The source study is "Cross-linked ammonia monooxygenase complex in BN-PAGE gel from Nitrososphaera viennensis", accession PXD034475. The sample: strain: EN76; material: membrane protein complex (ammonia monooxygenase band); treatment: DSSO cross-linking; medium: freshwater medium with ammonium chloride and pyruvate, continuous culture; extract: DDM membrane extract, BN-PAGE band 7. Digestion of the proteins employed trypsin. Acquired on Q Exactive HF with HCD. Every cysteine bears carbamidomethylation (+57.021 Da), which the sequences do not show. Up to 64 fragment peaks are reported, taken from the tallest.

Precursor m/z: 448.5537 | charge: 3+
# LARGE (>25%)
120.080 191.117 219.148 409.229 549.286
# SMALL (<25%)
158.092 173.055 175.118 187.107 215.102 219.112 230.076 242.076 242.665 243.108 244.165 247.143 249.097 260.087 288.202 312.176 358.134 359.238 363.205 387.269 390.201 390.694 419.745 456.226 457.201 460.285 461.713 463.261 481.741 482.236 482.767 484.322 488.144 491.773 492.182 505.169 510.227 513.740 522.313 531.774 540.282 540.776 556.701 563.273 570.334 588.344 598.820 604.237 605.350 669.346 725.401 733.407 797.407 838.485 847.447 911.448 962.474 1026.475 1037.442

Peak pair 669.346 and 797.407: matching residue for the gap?
The two peaks differ by 128.061; this matches glutamine (Q), residue mass 128.059.

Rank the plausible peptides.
{"AFVDNQM(ox)IPHR": 0.99}

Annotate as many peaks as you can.
  120.080 imm. F
  158.092 y1-NH3
  175.118 y1
  187.107 internal VD-CO
  191.117 a2
  215.102 internal VD
  219.112 b2
  219.148 internal FV-CO
  230.076 internal DN
  243.108 internal NQ
  247.143 internal FV
  312.176 y2
  358.134 internal DNQ
  390.694 y6-NH3²⁺
  409.229 y3
  456.226 y7²⁺
  457.201 internal VDNQ
  481.741 y8-CH4SO²⁺
  505.169 internal DNQM(ox)
  513.740 y8²⁺
  522.313 y4
  563.273 y9²⁺
  605.350 y5-CH4SO
  669.346 y5
  733.407 y6-CH4SO
  797.407 y6
  847.447 y7-CH4SO
  911.448 y7
  962.474 y8-CH4SO
  1026.475 y8

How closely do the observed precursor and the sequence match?
Calculated m/z: 448.5557; error: -4.4 ppm.

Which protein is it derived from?
histidine kinase (NVIE_001570, A0A060HME2), residues 81 to 91.